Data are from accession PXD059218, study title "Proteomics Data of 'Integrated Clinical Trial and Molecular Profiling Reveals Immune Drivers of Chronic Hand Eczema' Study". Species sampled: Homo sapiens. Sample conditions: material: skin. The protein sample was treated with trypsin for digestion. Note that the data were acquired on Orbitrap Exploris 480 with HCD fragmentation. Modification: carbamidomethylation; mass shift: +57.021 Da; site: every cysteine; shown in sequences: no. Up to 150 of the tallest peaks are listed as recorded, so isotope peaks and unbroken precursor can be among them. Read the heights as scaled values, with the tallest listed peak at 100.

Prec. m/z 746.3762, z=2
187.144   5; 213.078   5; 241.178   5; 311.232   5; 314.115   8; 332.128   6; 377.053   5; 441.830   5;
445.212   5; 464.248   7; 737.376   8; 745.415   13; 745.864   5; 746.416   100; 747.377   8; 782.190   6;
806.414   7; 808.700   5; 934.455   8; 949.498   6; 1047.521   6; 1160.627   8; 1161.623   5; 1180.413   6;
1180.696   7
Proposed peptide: EMALLATSLP(ox)EGIM (speculative) / EMALLATSLPEGIM(ox) (speculative)
The peaks do not settle the modification site.
Precursor neutral mass: 1490.738 Da
Fragment annotation under the best match:
* 1160.63 = y11
* 934.46 = y9
* 314.12 = b3-18
* 737.38 = precursor-18^2
* 332.13 = b3
* 1047.52 = y10
* 1161.62 = y11+i
* 445.21 = b4